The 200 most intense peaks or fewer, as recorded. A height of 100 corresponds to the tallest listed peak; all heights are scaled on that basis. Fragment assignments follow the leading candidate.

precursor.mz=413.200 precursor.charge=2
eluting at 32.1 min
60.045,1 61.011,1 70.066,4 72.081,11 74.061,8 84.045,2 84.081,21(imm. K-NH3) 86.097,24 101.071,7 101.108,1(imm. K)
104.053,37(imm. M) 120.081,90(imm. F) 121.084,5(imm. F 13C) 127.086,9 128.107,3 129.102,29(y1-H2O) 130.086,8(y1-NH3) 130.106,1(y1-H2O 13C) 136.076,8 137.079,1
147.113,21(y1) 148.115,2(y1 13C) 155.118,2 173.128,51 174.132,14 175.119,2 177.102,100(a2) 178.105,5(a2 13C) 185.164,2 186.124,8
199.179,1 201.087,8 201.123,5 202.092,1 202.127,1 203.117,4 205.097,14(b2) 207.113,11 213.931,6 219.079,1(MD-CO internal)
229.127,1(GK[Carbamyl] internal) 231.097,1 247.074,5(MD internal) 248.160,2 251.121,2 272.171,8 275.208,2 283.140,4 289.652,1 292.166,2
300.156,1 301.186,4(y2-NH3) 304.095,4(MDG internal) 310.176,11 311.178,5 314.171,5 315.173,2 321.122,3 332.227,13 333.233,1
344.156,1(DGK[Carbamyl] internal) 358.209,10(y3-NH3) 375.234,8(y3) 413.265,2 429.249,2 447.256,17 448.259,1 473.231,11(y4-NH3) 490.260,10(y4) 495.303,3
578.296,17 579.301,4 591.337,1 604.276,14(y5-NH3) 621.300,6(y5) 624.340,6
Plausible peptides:
* GFMDGK[Carbamyl]K: 60%
* [Carbamyl]-GFMDGKK: 20%
Observed mass: 824.385 Da

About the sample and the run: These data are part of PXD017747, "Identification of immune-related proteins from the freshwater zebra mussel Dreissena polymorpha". The sample was taken from Dreissena polymorpha. Proteolysis was carried out with trypsin. What were the spectra measured on? Q Exactive HF.